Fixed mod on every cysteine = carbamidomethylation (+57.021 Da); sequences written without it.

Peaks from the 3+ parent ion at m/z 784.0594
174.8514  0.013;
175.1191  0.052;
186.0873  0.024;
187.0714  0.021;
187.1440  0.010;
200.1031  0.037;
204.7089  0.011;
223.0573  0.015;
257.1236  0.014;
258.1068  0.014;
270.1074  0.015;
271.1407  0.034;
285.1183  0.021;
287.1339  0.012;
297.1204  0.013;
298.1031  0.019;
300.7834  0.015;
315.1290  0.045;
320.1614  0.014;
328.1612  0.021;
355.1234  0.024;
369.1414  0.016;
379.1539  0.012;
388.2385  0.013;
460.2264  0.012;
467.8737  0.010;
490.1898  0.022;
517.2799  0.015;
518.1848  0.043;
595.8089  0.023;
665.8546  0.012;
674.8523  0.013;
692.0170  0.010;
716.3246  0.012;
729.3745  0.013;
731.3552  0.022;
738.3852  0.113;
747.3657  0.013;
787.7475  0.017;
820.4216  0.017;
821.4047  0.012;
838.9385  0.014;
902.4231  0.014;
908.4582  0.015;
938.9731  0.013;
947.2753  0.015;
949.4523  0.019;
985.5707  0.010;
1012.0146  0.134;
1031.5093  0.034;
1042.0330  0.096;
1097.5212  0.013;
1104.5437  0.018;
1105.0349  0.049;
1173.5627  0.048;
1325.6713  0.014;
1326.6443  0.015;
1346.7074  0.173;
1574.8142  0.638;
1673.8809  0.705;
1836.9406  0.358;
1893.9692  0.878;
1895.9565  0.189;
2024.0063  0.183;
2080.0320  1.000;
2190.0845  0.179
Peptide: AAQGEGYVVEGVSALTATEEGRR (confidence 0.99)
Chemical formula: C98H160N30O37
Monoisotopic mass: 2349.1561 Da
Precursor error: +0.1 ppm
Matched intensity: 81%
Bonds covered: 15 of 22
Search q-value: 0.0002
Taxon: Verticillium dahliae
Peak annotations:
y20	2080.0320
y18	1893.9692
y16	1673.8809
y15	1574.8142
y17	1836.9406
y21-H2O	2190.0845
y13	1346.7074
y19^2+	1012.0146
y14^2+	738.3852
y1	175.1191
internal-QGE	315.1290
internal-AQ	200.1031
b3	271.1407
y20-H2O^2+	1031.5093
internal-QG	186.0873
y11^2+	595.8089
internal-GE	187.0714
b4	328.1612
y21^2+	1104.5437
y4	517.2799
internal-GYV	320.1614
internal-AQG	257.1236
y8-NH3	902.4231
y6	747.3657
y18-NH3^2+	938.9731
y3	388.2385
y6-H2O	729.3745
internal-QGE-H2O	297.1204
y8^2+	460.2264

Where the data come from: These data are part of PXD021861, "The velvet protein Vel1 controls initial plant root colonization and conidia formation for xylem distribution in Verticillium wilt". Sample: Verticillium dahliae JR2. Recorded for this sample: strain: JR2; material: mycelium; medium: potato dextrose medium; time: 72 h growth; extract: GFP-Trap affinity pull-down. Digestion enzyme: trypsin. Mass spectrometer used: Q Exactive HF. Processing: isotope clusters collapsed and converted to charge 1; other peaks left as measured.